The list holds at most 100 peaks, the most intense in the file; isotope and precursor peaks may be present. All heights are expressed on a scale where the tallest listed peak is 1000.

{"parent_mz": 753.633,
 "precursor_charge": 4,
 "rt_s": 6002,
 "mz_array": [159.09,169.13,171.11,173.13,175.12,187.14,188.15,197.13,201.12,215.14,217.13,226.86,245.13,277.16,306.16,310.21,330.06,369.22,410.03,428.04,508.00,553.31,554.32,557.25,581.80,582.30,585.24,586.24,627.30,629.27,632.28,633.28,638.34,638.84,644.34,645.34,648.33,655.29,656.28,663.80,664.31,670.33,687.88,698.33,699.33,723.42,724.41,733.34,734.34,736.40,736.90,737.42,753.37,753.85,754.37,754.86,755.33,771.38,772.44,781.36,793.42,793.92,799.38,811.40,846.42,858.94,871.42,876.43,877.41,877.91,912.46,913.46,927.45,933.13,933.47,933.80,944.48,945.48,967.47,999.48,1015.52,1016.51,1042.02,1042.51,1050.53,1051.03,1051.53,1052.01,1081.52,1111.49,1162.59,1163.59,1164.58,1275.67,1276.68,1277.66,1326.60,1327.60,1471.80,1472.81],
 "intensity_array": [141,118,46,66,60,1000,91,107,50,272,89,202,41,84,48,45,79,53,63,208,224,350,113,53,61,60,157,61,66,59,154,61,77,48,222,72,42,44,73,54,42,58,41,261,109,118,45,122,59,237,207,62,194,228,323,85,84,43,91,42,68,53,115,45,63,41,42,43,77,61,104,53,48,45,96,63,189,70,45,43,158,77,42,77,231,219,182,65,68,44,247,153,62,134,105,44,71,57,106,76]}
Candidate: TLADNFHIPATNMNPVIFAGDKPGQNTK (0.99)
Mods: none
Chemical formula: C133H207N37O41S
Calculated monoisotopic mass: 3010.4971 Da
Share of listed intensity explained: 49%
Bonds covered: 13 of 27
Protein: Class B acid phosphatase (aphA, P0AE22)
Species: Escherichia coli
Precursor neutral mass: 3010.503 Da
Stretches of unproven order: T1-L2, A3-H7, P9-N12, G20-D21, P23-K28
Identified fragments:
  644.34 y6
  772.44 y7
  944.48 y9
  1015.52 y10
  1162.59 y11
  581.80 y11++
  1275.67 y12
  638.34 y12++
  687.88 y13++
  1471.80 y14
  736.40 y14++
  793.42 y15++
  858.94 y16++
  1050.53 y20++
  933.13 y26+++
  215.14 b2
  799.38 b7
  912.46 b8
  648.33 b12++
  927.45 y9-NH3
  197.13 b2-H2O
  781.36 b7-H2O
  187.14 a2
  771.38 a7
  310.21 PVI internal
  188.15 a2 iso1
  582.30 y11++ iso1
  638.84 y12++ iso1
  645.34 y6 iso1
  736.90 y14++ iso1
  793.92 y15++ iso1
  913.46 b8 iso1
  933.47 y26+++ iso1
  933.80 y26+++ iso2
  945.48 y9 iso1
  1051.03 y20++ iso1
  1051.53 y20++ iso2
  1163.59 y11 iso1
  1276.68 y12 iso1
  1472.81 y14 iso1

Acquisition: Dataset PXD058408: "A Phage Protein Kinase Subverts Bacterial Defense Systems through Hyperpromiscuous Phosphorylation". The biological source of the sample is Escherichia coli. Sample conditions: material: cells. Proteins were cut into peptides with trypsin. Fragmentation method: HCD.